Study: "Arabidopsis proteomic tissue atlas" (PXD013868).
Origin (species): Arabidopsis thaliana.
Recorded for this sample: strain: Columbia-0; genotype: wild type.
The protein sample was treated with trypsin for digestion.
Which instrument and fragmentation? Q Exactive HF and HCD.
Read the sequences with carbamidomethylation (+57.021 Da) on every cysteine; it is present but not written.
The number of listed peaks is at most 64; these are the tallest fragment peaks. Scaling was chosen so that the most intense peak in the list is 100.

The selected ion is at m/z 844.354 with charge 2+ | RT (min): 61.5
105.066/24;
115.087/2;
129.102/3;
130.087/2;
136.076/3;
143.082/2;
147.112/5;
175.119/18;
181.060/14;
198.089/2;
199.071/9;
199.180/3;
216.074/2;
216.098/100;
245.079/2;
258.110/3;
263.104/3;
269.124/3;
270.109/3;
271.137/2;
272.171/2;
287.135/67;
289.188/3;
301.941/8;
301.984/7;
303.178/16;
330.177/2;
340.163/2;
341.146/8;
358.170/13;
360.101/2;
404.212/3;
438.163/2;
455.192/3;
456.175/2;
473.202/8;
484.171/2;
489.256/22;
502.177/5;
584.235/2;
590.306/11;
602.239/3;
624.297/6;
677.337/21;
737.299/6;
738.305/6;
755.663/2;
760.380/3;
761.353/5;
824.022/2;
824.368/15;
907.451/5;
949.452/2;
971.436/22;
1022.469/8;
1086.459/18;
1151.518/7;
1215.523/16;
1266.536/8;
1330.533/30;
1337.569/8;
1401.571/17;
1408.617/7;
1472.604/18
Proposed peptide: SQAADEDFM(ox)STWQR
How sure: very strong
Next best: none
Modified residues: oxidation on M9
Molecular formula: C70H102N20O27S
Bonds covered: 12 of 13
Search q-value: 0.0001
Precursor neutral mass: 1686.693 Da
Residues whose order the peaks leave open: S1-Q2
Identified fragments: AA-CO internal (115.087); AA internal (143.082); y1 (175.119); b2-H2O (198.089); b2-NH3 (199.071); b2 (216.098); DE internal (245.079); AAD internal (258.110); DF internal (263.104); b3-H2O (269.124); b3-NH3 (270.109); b3 (287.135); y2 (303.178); a4 (330.177); b4-H2O (340.163); b4-NH3 (341.146); b4 (358.170); DED internal (360.101); b5-H2O (455.192); b5-NH3 (456.175); b5 (473.202); y3 (489.256); b6-H2O (584.235); y4 (590.306); b6 (602.239); y5 (677.337); y6 (824.368); y7 (971.436); y8-CH4SO (1022.469); y8 (1086.459); y9 (1215.523); y10-CH4SO (1266.536); y10 (1330.533); y11-CH4SO (1337.569); y11 (1401.571); y12-CH4SO (1408.617); y12 (1472.604)